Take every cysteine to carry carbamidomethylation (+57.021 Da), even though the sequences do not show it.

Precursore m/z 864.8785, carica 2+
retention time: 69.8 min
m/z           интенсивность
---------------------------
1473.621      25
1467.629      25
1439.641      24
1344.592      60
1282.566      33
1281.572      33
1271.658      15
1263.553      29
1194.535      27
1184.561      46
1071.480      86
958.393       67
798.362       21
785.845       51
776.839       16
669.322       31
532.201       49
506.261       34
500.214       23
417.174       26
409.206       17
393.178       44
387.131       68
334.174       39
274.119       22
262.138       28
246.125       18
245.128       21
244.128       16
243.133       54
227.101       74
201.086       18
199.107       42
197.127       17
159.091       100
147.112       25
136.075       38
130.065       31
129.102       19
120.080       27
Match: ASPECILCEYIMDK
Conf.: high, 99%
Mass error: -8.3 ppm
Explained intensity: 61%
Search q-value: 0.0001
Residues the ladder does not order: A1-S2
Marked peaks: 1071.48 = y8; 227.10 = int. PE; 387.13 = int. PEC; 958.39 = y7; 1344.59 = y10; 785.85 = y12^2+; 1184.56 = y9; 393.18 = y3; 199.11 = int. PE-CO; 136.08 = Y immonium; 506.26 = y4; 669.32 = y5; 262.14 = y2; 1467.63 = b12; 147.11 = y1; 1473.62 = y11; 500.21 = int. PECI; 274.12 = int. CI; 798.36 = y6; 129.10 = y1-H2O; 246.13 = int. CI-CO; 244.13 = y2-H2O; 776.84 = y12-H2O^2+

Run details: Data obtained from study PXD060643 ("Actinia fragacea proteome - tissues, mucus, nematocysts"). The sample was taken from Actinia fragacea. Experimental condition: extract: SDT buffer protein extract, trypsin digest. The protein sample was treated with trypsin for digestion. Spectra were recorded on Q Exactive HF using HCD fragmentation.